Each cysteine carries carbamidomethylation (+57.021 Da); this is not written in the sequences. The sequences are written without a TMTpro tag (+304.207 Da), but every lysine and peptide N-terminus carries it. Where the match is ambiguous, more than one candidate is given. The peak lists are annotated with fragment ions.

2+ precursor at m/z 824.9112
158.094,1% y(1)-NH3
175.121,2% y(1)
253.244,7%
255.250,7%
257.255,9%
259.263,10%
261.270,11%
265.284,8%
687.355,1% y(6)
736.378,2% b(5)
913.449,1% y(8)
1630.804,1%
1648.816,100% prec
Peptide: GSESAPEGQAQQR - 90%
PTMs: only the fixed ones
Calculated monoisotopic mass: 1647.8137 Da
Mass error: -3.6 ppm
Bond coverage: 3 of 12
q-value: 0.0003
Protein match: Y box protein 1 (Ybx1, A0A8C2LH34)
Position in protein: 171-183
Cleavage: one end was not made by the enzyme
Order not shown by the fragments: G1-A5, P6-E7, G8-Q12

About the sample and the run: Biological source: Cricetulus griseus. Sample details: run type: fraction series; strain: CHO-K1 GS; material: cells; extract: tryptic peptides, high pH reversed-phase fraction; fraction: fraction 1. Digestion protease: trypsin. Acquisition was done on timsTOF Pro.